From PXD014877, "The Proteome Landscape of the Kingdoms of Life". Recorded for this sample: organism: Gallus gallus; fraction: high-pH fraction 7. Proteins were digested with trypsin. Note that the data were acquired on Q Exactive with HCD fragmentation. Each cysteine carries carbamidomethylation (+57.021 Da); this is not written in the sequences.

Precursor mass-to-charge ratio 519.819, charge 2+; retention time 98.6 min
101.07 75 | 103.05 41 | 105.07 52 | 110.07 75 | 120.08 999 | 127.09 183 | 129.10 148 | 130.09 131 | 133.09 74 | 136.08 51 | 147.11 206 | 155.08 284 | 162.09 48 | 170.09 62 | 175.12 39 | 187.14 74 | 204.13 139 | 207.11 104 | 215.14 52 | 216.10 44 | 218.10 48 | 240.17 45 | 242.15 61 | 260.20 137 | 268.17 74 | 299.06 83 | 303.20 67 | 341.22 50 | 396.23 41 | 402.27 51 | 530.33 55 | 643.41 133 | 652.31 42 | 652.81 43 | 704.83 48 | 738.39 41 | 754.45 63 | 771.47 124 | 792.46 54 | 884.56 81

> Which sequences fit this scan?
GPLQIQVVGK - 99%

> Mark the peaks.
101.07,immonium Q
127.09,a2
129.10,y1-H2O
130.09,y1-NH3
147.11,y1
155.08,b2
204.13,y2
240.17,a3
268.17,b3
303.20,y3
341.22,internal IQV
396.23,b4
402.27,y4
530.33,y5
643.41,y6
754.45,y7-NH3
771.47,y7
884.56,y8

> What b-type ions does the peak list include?
b2, b3 and b4.

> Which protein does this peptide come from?
BRD4 interacting chromatin remodeling complex associated protein (BICRA, A0A8V0YEZ5, Gallus gallus), residues 823 to 832.

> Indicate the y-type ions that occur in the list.
y1, y2, y3, y4, y5, y6, y7 and y8.